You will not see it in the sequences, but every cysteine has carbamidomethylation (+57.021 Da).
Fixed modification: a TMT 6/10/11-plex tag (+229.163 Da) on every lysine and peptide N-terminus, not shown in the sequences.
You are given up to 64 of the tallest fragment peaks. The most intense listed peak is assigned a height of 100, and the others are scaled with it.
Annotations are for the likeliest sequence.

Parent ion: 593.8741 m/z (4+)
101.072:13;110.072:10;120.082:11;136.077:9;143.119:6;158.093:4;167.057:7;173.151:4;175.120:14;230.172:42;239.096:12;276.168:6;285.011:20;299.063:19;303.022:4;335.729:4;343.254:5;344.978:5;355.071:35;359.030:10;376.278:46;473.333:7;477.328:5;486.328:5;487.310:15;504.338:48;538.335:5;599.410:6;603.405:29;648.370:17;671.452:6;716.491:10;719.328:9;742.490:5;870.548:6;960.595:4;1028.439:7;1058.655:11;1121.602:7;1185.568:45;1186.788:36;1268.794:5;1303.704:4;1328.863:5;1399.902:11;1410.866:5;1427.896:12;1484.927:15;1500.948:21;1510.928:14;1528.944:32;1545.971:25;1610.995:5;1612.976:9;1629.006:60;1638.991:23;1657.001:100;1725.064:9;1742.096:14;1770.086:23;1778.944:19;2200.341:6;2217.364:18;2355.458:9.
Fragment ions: 101.072 immonium Q; 120.082 immonium F; 230.172 tag ion; 376.278 y1; 486.328 y2-H2O; 487.310 y2-NH3; 504.338 y2; 603.405 y3; 716.491 y4; 1058.655 b5-NH3; 1268.794 b7-NH3; 1399.902 a9; 1410.866 b9-NH3; 1427.896 b9; 1500.948 a10; 1510.928 y12; 1528.944 b10; 1629.006 a11; 1638.991 b11-H2O; 1657.001 b11; 1742.096 a12; 1770.086 b12
Best match: KQFGRPLAATQLVQK
Assignment confidence: 98%
Monoisotopic mass: 2371.4672 Da
Precursor mass error: +0.0 ppm
Bond coverage: 7 of 14
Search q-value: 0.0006
Protein: glutaryl-CoA dehydrogenase (ETF) (gcdH, Q0K7X5)
Protein positions: 282-296

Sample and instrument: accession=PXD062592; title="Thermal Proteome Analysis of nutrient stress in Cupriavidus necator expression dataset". Biological source: Cupriavidus necator H16. Recorded for this sample: strain: H16; material: cells. The protein sample was treated with trypsin for digestion. MS used: Q Exactive. Note that fragments of known charge are reported as if singly charged.